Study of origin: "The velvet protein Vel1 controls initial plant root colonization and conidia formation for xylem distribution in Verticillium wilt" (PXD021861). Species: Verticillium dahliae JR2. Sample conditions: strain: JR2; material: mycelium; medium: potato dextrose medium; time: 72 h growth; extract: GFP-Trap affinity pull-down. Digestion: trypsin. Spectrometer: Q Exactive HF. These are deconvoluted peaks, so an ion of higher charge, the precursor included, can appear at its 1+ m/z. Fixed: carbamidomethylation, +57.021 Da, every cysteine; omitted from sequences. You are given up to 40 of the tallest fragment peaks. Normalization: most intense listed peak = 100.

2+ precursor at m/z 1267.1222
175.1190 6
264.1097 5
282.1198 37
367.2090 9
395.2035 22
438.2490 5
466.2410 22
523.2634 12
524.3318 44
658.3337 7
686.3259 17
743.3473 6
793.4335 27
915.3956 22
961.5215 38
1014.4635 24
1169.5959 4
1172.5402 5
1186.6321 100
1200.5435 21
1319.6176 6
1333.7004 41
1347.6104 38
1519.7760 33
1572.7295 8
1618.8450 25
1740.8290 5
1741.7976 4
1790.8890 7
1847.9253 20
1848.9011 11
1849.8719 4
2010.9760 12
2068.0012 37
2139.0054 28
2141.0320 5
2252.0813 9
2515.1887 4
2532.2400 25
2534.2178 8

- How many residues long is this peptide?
  24 residues in total.

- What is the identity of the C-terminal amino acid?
  Arginine (R).

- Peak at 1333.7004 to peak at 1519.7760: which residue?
  The difference is 186.0756, which corresponds to tryptophan (W), residue mass 186.0793.

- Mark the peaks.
  y1+ +R 175.1190; y4+ +HVL 524.3318; y7+ +PGD 793.4335; y9+ +PA 961.5215; y11+ +PQ 1186.6321; y12+ +F 1333.7004; y13+ +W 1519.7760; y14+ +V 1618.8450; y16+ +GD 1790.8890; y17+ +G 1847.9253; y18+ +Y 2010.9760; y19+ +G 2068.0012; b3+ +SGH 282.1198; b4+ +L 395.2035; b5+ +A 466.2410; b6+ +G 523.2634; b7+ +Y 686.3259; b8+ +G 743.3473; b10+ +GD 915.3956; b11+ +V 1014.4635; b12+ +W 1200.5435; b13+ +F 1347.6104; b15+ +PQ 1572.7295; y11-NH3+ 1169.5959; b3-H2O+ 264.1097; a4+ 367.2090; a5+ 438.2490; a7+ 658.3337; a13+ 1319.6176

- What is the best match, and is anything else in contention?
  SGHLAGYGGDVWFPQPAPGDHVLR (99%)

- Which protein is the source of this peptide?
  Formate dehydrogenase (BJF96_g1329, A0AA44WQ41), residues 274 to 297 (shared; other genes: 1).

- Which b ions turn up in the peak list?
  b3, b4, b5, b6, b7, b8, b10, b11, b12, b13 and b15.

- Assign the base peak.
  mz=1186.6321; ion=y11+; description=the last 11 residues (PQPAPGDHVLR), charge 1+

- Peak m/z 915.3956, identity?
  The peak at m/z 915.3956 is assigned to b10+, which represents the first 10 residues (SGHLAGYGGD), charge 1+.